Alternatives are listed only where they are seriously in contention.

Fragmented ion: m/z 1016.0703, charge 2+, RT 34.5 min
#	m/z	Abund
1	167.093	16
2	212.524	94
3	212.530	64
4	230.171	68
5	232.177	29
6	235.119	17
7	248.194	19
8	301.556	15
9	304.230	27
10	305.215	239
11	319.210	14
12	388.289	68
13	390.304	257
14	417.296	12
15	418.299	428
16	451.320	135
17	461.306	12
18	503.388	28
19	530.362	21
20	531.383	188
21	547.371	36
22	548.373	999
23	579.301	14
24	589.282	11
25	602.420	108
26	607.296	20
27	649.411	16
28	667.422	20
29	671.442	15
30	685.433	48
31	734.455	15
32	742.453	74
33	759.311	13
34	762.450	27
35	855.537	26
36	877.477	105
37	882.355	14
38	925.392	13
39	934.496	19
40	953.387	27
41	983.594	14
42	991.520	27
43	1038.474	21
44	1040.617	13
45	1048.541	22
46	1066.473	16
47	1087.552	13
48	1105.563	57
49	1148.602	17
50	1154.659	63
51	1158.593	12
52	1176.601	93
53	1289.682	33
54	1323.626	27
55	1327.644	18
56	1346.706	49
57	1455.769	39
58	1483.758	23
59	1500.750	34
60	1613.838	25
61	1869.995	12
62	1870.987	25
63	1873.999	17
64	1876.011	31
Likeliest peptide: (tmtpro)-IIAC(cam)DGGGGALGHPK(tmtpro)
Confidence in the match: high, 99%
Intensity explained: 81%
Bonds covered: 14 of 14
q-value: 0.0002
Precursor neutral mass: 2030.126 Da
Annotated peaks: 235.119: HP internal; 305.215: tag ion; 390.304: a1; 418.299: b1; 451.320: y1; 503.388: a2; 530.362: y2-H2O; 531.383: b2; 548.373: y2; 602.420: b3; 667.422: y3-H2O; 685.433: y3; 734.455: a4; 742.453: y4; 762.450: b4; 855.537: y5; 877.477: b5; 934.496: b6; 983.594: y7; 991.520: b7; 1040.617: y8; 1048.541: b8; 1087.552: b9-H2O; 1105.563: b9; 1148.602: a10; 1154.659: y10; 1158.593: b10-H2O; 1176.601: b10; 1289.682: b11; 1346.706: b12; 1455.769: a13; 1483.758: b13; 1500.750: y13; 1613.838: y14

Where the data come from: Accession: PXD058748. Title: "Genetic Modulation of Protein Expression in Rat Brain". Sample species: Rattus norvegicus. Sample conditions: material: whole brain. Proteolytic enzyme: trypsin. Spectra from Orbitrap Fusion, fragmentation method HCD.